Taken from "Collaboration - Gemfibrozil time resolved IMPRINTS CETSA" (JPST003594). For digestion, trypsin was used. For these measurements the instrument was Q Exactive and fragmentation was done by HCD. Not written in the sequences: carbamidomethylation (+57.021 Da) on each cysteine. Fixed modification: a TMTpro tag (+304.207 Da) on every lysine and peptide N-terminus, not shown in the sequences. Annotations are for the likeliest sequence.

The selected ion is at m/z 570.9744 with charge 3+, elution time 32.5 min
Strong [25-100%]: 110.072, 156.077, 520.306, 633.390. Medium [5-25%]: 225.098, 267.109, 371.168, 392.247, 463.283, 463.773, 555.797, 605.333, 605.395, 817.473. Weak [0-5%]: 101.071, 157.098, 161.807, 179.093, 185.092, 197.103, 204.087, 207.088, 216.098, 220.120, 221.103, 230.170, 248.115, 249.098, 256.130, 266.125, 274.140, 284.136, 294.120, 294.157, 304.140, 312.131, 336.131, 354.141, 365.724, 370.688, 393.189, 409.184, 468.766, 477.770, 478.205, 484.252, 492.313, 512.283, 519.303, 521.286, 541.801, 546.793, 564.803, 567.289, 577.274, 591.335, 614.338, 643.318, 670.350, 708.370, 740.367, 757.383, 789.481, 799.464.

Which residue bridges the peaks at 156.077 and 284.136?
They sit 128.059 apart, and that matches glutamine (Q) (residue mass 128.059).

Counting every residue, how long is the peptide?
Residue count: 14.

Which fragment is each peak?
101.07 imm(Q), 110.07 imm(H), 156.08 y1, 157.10 int. PS-CO, 185.09 int. PS, 197.10 int. SH-CO, 207.09 int. SH-H2O, 216.10 int. SQ, 225.10 int. SH, 256.13 int. SSV-H2O, 266.13 y2-H2O, 267.11 y2-NH3, 274.14 int. SSV, 284.14 y2, 294.12 int. SHS-H2O, 312.13 int. SHS, 354.14 y3-NH3, 371.17 y3, 392.25 b1, 409.18 int. PSHS, 463.28 b2, 468.77 b7-H2O++, 477.77 b7++, 484.25 y4, 492.31 a3, 512.28 b8-H2O++, 520.31 b3, 521.29 b8++, 555.80 b9-H2O++, 564.80 b9++, 605.33 b10-H2O++, 605.40 a4, 614.34 b10++, 633.39 b4, 670.35 y6, 757.38 y7, 789.48 a6, 799.46 b6-H2O, 817.47 b6

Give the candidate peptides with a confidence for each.
SAGLPSHSSVISQH
Match confidence: near certain

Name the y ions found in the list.
y1, y2, y3, y4, y6 and y7.

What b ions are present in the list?
b1, b2, b3, b4, b6, b7, b8, b9 and b10.